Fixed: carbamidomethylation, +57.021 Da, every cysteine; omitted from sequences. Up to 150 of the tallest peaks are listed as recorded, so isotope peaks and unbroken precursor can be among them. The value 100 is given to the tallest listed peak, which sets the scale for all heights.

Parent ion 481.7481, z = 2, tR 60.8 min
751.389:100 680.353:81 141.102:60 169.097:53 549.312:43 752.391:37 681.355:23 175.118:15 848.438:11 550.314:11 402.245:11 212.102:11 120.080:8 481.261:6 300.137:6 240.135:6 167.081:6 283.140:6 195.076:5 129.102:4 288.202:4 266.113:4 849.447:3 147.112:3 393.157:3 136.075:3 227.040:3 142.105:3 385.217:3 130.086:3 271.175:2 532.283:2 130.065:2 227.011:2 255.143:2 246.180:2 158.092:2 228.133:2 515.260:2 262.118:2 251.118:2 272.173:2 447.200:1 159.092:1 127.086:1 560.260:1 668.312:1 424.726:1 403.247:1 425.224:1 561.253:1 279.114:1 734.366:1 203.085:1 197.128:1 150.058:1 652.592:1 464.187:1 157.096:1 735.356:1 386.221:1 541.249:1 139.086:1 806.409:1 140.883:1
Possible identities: {"[Carbamyl]-APAMFNIR": "highly likely, 85%"}
Mods: carbamylation on the N-terminus
Molecular formula: C42H67N13O11S
Bond coverage: 7 of 7
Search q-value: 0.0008
Protein: Small ribosomal subunit protein eS1 (RPS3A, P61247)
Protein positions: 35-42
Protein's organism: Homo sapiens
Peaks accounted for: 120.080 -> imm F, 141.102 -> int(PA-CO), 142.105 -> int(PA-CO) iso1, 158.092 -> y1-NH3+, 169.097 -> int(PA), 175.118 -> y1+, 203.085 -> int(AM), 212.102 -> b2+, 228.133 -> int(NI), 251.118 -> int(MF-CO), 255.143 -> a3+, 262.118 -> int(FN), 271.175 -> y2-NH3+, 279.114 -> int(MF), 283.140 -> b3+, 288.202 -> y2+, 300.137 -> int(PAM), 385.217 -> y3-NH3+, 386.221 -> y3-NH3+ iso1, 393.157 -> int(MFN), 402.245 -> y3+, 403.247 -> y3+ iso1, 424.726 -> y7++, 425.224 -> y7++ iso1, 532.283 -> y4-NH3+, 549.312 -> y4+, 550.314 -> y4+ iso1, 561.253 -> b5+, 680.353 -> y5+, 681.355 -> y5+ iso1, 734.366 -> y6-NH3+, 751.389 -> y6+, 752.391 -> y6+ iso1, 848.438 -> y7+, 849.447 -> y7+ iso1

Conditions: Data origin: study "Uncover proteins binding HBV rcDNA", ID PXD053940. Sample: Homo sapiens. Conditions of this sample: strain: HepG2-NTCP-K7; material: cell extract; time: 5 min; extract: streptavidin bead pull-down, urea elution. Protein digestion was performed with trypsin. These are HCD spectra acquired on Orbitrap Exploris 480.